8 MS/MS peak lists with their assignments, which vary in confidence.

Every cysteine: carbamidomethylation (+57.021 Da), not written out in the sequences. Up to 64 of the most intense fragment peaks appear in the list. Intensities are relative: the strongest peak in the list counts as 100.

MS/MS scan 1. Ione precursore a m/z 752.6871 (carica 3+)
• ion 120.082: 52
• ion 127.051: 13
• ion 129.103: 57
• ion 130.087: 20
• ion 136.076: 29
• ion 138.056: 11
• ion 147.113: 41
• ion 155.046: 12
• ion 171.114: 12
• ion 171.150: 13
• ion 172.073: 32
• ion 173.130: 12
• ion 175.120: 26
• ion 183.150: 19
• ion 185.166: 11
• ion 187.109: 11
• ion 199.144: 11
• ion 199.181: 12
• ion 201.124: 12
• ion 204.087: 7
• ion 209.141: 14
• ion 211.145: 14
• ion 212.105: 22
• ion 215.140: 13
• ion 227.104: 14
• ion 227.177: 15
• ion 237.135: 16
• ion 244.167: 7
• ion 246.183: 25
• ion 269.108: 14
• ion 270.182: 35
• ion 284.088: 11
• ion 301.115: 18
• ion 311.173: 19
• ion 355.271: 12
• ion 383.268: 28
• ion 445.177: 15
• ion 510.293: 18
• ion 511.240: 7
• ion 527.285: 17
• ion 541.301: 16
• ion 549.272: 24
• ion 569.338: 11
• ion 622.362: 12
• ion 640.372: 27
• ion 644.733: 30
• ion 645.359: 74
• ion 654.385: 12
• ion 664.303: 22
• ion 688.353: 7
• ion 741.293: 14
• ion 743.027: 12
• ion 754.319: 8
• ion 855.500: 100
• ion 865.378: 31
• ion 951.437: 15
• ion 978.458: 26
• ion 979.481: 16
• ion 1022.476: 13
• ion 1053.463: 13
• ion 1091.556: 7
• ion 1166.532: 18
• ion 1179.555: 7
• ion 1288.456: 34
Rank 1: HMIEDDCTDNGIPLPNVTSK
Estimated probability: 0.90
Alternative assignments: n/a
Intensity explained: 33%
Bond coverage: 7 of 19
Assigned peaks: y1 +K (147.113); y6 (645.359); y8 +PL (855.500); b2 +HM (269.108); b4 +IE (511.240); b6 +DD (741.293); b11 (1288.456); b11++ (644.733); y1-H2O (129.103); y1-NH3 (130.087); int PNV (311.173); int PLPNVT (622.362)

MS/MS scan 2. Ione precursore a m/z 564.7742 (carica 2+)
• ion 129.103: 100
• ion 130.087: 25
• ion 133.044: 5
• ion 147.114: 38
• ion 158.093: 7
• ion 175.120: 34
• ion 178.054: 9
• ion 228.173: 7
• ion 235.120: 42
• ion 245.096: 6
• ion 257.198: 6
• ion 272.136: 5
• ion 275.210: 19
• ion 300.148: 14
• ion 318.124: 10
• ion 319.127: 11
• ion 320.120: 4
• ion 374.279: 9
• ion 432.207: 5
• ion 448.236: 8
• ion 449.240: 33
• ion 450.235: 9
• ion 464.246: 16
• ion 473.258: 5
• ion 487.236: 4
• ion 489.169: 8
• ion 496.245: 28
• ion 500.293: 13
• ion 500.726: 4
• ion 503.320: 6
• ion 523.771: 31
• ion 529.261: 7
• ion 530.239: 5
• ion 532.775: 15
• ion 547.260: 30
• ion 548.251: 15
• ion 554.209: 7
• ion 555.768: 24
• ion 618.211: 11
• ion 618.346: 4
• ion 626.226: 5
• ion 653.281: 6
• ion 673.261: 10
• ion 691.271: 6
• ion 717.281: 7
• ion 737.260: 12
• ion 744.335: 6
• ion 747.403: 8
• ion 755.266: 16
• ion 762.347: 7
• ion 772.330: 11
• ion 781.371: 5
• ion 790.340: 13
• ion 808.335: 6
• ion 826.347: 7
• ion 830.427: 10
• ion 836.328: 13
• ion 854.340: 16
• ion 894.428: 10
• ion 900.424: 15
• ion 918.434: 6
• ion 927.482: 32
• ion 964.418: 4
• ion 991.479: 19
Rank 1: HPM(ox)EDEVKK
Estimated probability: 0.99
Alternative assignments: n/a
Intensity explained: 61%
Bond coverage: 8 of 8
Assigned peaks: y1 +K (147.114); y2 +K (275.210); y3 +V (374.279); y4 +E (503.320); y5 +D (618.346); y6 +E (747.403); y7 +M(ox) (894.428); y8 +P (991.479); y8++ (496.245); b2 +HP (235.120); b5 +M(ox)ED (626.226); b6 +E (755.266); b7 +V (854.340); y1-H2O (129.103); y1-NH3 (130.087); y2-H2O (257.198); y7-CH4SO (830.427); y8-CH4SO (927.482); y8-CH4SO++ (464.246); y8-H2O++ (487.236); b6-CH4SO (691.271); b6-H2O (737.260); b7-CH4SO (790.340); b7-H2O (836.328); b8-CH4SO (918.434); b8-H2O (964.418); a7 (826.347); precursor-CH4SO++ (532.775); precursor-H2O++ (555.768); int PM(ox)ED (489.169); int PM(ox)EDE (618.211); int PM(ox)EDEV (717.281)

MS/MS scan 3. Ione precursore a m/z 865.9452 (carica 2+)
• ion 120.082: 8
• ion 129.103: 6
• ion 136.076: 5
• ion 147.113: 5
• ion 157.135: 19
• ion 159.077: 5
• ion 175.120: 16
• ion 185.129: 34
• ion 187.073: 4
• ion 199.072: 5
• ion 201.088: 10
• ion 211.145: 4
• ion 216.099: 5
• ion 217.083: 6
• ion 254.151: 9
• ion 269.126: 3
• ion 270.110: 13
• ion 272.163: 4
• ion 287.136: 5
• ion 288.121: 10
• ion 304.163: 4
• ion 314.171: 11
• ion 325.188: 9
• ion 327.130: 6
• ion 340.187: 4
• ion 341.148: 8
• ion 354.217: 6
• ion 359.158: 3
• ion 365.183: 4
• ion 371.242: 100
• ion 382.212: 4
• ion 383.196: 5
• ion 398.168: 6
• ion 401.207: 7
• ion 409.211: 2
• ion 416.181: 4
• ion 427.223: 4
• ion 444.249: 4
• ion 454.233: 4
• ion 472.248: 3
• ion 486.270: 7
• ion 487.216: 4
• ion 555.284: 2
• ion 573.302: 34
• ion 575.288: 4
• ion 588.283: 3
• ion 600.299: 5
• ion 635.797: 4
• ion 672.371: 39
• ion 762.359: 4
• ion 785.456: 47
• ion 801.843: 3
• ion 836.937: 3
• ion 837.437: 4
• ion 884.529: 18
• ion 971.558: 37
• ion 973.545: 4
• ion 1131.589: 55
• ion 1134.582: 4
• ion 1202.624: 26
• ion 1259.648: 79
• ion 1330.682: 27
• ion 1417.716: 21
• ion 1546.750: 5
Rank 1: LAESAGACSVIVSDPVR
Estimated probability: 0.50
Alternative assignments: IAESAGACSVIVSDPVR, probability 0.50
Assigned peaks, taking the likeliest candidate: y1 +R (175.120); y3 +PV (371.242); y4 +D (486.270); y5 +S (573.302); y6 +V (672.371); y7 +I (785.456); y8 +V (884.529); y9 +S (971.558); y10 +C (1131.589); y11 +A (1202.624); y12 +G (1259.648); y13 +A (1330.682); y14 +S (1417.716); y15 +E (1546.750); b2 +LA (185.129); b3 +E (314.171); b4 +S (401.207); b7 +AGA (600.299); y3-NH3 (354.217); b4-H2O (383.196); b5-H2O (454.233); a2 (157.135); int SA (159.077); int ES-H2O (199.072); int AE (201.088); int SAG (216.099); int ES (217.083); int AES-H2O (270.110); int SAGA (287.136); int AES (288.121); int AESA (359.158)

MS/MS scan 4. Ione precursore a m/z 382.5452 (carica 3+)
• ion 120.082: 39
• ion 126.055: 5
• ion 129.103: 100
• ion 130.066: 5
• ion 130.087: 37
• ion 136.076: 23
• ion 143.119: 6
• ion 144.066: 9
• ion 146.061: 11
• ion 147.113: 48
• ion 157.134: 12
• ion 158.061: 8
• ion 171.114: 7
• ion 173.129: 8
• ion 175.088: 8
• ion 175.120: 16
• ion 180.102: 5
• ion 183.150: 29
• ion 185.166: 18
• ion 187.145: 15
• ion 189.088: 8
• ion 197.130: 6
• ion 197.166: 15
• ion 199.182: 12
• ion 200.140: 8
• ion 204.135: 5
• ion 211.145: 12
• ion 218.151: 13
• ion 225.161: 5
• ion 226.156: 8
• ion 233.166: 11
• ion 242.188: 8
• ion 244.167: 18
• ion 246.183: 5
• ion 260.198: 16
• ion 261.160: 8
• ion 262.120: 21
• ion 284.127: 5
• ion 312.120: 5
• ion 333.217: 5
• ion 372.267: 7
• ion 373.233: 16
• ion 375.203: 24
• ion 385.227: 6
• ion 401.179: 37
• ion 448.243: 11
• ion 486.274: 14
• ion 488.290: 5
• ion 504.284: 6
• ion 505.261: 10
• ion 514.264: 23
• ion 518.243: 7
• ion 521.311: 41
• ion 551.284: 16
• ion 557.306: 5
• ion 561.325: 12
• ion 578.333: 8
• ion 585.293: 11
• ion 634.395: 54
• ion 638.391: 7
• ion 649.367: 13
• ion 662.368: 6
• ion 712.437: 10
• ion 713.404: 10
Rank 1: REDLALDSVK
Estimated probability: 0.99
Alternative assignments: n/a
Intensity explained: 32%
Bond coverage: 7 of 9
Assigned peaks: y1 +K (147.113); y2 +V (246.183); y3 +S (333.217); y4 +D (448.243); y5 +L (561.325); y7++ +LA (373.233); b3 +RED (401.179); b4 +L (514.264); b5 +A (585.293); y1-H2O (129.103); y1-NH3 (130.087); a5 (557.306)

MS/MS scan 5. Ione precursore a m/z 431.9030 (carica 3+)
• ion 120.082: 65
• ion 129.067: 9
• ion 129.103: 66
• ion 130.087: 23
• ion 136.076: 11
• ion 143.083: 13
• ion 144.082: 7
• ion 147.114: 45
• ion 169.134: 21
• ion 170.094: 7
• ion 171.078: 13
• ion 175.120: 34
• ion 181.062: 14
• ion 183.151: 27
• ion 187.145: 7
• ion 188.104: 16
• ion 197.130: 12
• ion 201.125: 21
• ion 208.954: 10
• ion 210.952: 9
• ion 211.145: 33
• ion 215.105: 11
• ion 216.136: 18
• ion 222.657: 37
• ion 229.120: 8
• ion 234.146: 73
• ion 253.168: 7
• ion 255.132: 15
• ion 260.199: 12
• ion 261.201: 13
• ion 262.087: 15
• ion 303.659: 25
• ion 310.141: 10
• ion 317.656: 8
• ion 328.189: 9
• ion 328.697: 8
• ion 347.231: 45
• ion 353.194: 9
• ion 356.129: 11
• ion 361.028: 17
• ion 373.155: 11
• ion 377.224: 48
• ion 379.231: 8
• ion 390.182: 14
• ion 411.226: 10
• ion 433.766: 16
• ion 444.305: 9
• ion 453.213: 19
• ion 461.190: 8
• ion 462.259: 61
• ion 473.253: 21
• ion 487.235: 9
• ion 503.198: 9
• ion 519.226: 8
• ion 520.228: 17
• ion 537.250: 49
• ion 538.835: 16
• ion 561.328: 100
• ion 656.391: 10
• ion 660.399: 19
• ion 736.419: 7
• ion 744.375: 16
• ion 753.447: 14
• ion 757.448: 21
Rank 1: NM(ox)KFPVVDLSK
Estimated probability: 0.99
Alternative assignments: n/a
Intensity explained: 58%
Bond coverage: 9 of 10
Assigned peaks: y1 +K (147.114); y2 +S (234.146); y3 +L (347.231); y4 +D (462.259); y5 +V (561.328); y6 +V (660.399); y7 +P (757.448); y7++ (379.231); b2 +NM(ox) (262.087); b3 +K (390.182); b4 +F (537.250); b5++ +P (317.656); y1-H2O (129.103); y1-NH3 (130.087); y2-H2O (216.136); b3-NH3 (373.155); b4-CH4SO (473.253); b4-NH3 (520.228); int PV-CO (169.134); int PV (197.130); int LS (201.125); int VD (215.105); int DL (229.120); int VDL (328.189); int PVVD (411.226); immonium F (120.082)

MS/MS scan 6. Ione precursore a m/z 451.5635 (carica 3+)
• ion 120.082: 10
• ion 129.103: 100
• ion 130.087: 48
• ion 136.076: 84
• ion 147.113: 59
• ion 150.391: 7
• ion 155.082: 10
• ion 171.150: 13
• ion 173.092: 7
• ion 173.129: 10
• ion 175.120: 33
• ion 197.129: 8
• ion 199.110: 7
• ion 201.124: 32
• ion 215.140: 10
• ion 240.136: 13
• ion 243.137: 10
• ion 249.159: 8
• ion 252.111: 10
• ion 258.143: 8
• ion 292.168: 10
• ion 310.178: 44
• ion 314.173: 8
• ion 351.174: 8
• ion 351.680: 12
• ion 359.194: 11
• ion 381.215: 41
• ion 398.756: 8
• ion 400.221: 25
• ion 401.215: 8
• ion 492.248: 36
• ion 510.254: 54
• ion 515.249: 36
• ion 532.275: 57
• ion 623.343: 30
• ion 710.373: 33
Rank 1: KEAADQSLEAYK
Estimated probability: 0.99
Alternative assignments: n/a
Intensity explained: 76%
Bond coverage: 9 of 11
Assigned peaks: y1 +K (147.113); y2 +Y (310.178); y3 +A (381.215); y4 +E (510.254); y5 +L (623.343); y6 +S (710.373); b2 +KE (258.143); b4 +AA (400.221); b5 +D (515.249); y1-H2O (129.103); y1-NH3 (130.087); y2-H2O (292.168); y4-H2O (492.248); b2-H2O (240.136); int SL-CO (173.129); int SL (201.124); int LE-CO (215.140); int LE (243.137); int LEA (314.173); immonium Y (136.076)

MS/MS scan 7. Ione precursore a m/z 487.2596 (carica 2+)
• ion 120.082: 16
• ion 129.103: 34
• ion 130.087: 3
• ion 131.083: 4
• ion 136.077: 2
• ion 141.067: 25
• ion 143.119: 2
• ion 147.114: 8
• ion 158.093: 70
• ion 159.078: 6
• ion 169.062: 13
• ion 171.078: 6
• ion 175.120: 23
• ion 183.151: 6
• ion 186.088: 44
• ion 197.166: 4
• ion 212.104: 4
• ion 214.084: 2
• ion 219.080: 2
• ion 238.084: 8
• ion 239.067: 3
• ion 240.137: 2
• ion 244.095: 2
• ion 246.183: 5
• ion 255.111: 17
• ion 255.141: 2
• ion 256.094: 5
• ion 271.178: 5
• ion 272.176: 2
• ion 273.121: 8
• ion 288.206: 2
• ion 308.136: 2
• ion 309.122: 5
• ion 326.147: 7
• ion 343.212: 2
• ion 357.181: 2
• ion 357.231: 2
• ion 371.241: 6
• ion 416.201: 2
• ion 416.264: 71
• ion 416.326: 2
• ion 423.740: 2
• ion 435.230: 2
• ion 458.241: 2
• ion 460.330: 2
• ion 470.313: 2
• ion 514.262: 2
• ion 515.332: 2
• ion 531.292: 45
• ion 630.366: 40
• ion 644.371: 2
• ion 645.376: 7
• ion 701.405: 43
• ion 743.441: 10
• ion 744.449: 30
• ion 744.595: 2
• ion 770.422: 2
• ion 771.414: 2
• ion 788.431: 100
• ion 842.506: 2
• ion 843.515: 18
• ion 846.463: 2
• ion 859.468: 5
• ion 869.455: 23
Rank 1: NASAVDGAIR
Estimated probability: 0.99
Alternative assignments: n/a
Intensity explained: 69%
Bond coverage: 8 of 9
Assigned peaks: y1 +R (175.120); y2 +I (288.206); y4 +GA (416.264); y5 +D (531.292); y6 +V (630.366); y7 +A (701.405); y8 +S (788.431); y9 +A (859.468); b2 +NA (186.088); b3 +S (273.121); y2-NH3 (271.178); y5-NH3 (514.262); y8-H2O (770.422); b2-NH3 (169.062); b3-H2O (255.111); b3-NH3 (256.094); b4-H2O (326.147); a2 (158.093); int AS-CO (131.083); int AS-H2O (141.067); int AS (159.078); int DGA (244.095); int DGAI (357.181)

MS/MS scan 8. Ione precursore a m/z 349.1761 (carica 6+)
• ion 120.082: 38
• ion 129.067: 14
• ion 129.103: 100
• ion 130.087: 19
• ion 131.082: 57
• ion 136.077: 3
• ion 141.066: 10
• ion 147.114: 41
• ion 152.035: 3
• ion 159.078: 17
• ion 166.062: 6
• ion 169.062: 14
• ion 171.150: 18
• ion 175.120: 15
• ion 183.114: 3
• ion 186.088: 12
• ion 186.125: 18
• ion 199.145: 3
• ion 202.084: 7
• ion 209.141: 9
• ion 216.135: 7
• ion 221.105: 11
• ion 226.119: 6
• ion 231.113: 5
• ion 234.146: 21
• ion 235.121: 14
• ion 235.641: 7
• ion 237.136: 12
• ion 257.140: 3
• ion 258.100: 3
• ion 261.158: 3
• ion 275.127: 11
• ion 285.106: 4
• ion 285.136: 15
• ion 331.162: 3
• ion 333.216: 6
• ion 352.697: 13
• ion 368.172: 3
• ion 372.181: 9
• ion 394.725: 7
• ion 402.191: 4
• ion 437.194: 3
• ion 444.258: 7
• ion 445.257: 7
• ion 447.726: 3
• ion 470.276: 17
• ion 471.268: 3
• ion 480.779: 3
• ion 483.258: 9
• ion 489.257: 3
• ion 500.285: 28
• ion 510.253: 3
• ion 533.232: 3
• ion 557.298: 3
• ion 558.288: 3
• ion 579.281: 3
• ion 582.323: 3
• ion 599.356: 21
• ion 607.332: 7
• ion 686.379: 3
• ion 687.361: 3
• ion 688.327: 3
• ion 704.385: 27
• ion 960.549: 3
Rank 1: ASAGQFHHM(ox)FAGKPHHVSK
Estimated probability: 0.99
Alternative assignments: n/a
Intensity explained: 72%
Bond coverage: 10 of 18
Assigned peaks: y1 +K (147.114); y2 +S (234.146); y3 +V (333.216); y4 +H (470.276); y4++ (235.641); y5 +H (607.332); y6 +P (704.385); y6++ (352.697); y8++ +GK (445.257); y9 +A (960.549); y9++ (480.779); y13+++ (510.253); b2 +AS (159.078); y1-H2O (129.103); y1-NH3 (130.087); y2-H2O (216.135); y6-H2O (686.379); y6-NH3 (687.361); b2-H2O (141.066); a2 (131.082); int AG (129.067); int GQ (186.088); int GK (186.125); int HV-CO (209.141); int PH (235.121); int HV (237.136); int FH-CO (257.140); int HH (275.127); int HM(ox) (285.106); int FH (285.136); int PHH (372.181); immonium F (120.082)

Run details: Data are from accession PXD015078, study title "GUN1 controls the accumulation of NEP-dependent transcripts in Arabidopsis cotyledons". Sample origin: Arabidopsis thaliana. Digested with trypsin. Which instrument? Q Exactive.